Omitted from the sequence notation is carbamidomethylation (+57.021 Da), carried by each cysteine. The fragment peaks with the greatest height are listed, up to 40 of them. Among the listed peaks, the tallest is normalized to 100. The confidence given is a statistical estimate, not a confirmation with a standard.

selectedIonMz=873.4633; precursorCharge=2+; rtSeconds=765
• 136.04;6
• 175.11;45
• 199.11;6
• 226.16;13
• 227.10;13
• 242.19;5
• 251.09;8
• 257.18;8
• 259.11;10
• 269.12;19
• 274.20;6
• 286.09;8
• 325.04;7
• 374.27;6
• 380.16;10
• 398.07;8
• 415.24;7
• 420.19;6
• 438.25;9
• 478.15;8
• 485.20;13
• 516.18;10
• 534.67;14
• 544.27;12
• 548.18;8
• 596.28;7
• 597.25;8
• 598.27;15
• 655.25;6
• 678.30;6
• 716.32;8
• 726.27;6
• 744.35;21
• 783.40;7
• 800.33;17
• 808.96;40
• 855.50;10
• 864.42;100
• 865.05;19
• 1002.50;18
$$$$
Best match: EREESLPNLLQYVR, 99%
Theoretical neutral mass: 1744.9108 Da; Precursor error: +0.7 ppm; Intensity explained: 64%; Precursor neutral mass: 1744.912 Da; Residues whose order the peaks leave open: S5-L6, P7-L9, L10-Y12
What each peak is:
- 136.04: immonium Y
- 175.11: y1
- 257.18: y2-NH3
- 269.12: b2-NH3
- 274.20: y2
- 286.09: b2
- 398.07: b3-NH3
- 415.24: b3
- 420.19: y3-NH3
- 516.18: a4
- 534.67: b9++
- 544.27: b4
- 548.18: y4-NH3
- 678.30: y5
- 716.32: a6
- 726.27: b6-H2O
- 744.35: b6
- 808.96: y13++
- 864.42: parent-H2O++
- 1002.50: y8

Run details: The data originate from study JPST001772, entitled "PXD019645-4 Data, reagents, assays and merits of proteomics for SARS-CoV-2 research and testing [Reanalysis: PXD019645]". The enzyme used for digestion was trypsin. Instrument of acquisition: Orbitrap Fusion Lumos. Fragments were measured at unit resolution, so match them within 0.5 m/z.